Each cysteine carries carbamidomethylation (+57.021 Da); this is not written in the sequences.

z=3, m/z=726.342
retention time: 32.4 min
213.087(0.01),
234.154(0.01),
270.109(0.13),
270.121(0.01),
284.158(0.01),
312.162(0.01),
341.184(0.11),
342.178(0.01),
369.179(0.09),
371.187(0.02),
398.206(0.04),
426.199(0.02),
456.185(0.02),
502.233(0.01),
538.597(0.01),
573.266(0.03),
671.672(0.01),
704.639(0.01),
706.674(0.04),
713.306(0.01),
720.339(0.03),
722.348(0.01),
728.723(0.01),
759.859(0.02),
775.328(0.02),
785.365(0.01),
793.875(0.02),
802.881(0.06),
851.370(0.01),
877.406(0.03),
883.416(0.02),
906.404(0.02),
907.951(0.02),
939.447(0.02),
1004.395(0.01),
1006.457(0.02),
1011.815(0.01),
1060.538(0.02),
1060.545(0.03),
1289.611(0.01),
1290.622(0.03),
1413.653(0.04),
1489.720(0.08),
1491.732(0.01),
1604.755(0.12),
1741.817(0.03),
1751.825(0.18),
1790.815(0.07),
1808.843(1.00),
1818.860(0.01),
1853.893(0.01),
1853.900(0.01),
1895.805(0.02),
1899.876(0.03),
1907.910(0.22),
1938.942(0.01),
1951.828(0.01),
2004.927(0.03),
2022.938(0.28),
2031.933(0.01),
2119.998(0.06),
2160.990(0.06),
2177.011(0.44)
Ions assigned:
y9	1060.545
y11	1289.611
y13	1489.720
y14	1604.755
y14^2	802.881
y15	1751.825
y16	1808.843
y17	1907.910
y18	2022.938
y19	2119.998
b3	270.109
b4	369.179
b5	426.199
b6	573.266
b8	775.328
b16^2	851.370
y14-H2O^2	793.875
y16-H2O	1790.815
y18-H2O	2004.927
a4	341.184
parent-H2O^3	720.339
parent	2177.011
int(PD)	213.087
Candidate: GPDVGFDSINDRPMAEELSK (secure)
PTMs: none | Elemental formula: C92H145N25O34S | Calculated monoisotopic mass: 2176.0106 Da | Matched intensity: 80% | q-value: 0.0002 | Precursor neutral mass: 2176.004 Da

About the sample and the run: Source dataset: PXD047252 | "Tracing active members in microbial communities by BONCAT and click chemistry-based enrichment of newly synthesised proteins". Species in the dataset: Saccharomyces cerevisiae and Escherichia coli str. K-12 substr. W3110. The study develops a workflow to enrich newly synthesised proteins labelled by BONCAT (azidohomoalanine) using click chemistry and streptavidin affinity capture for metaproteomics. It was tested on a mixture of AHA-labelled E. coli shifted from glucose to lactose and unlabelled yeast. It was then applied to a laboratory biogas reactor community shifted from glucose to ethanol. Sample details: extract: newly synthesised protein eluate (amino acid-blocked streptavidin beads). The digesting enzyme was trypsin. Note that the instrument was Bruker Daltonics timsTOF series.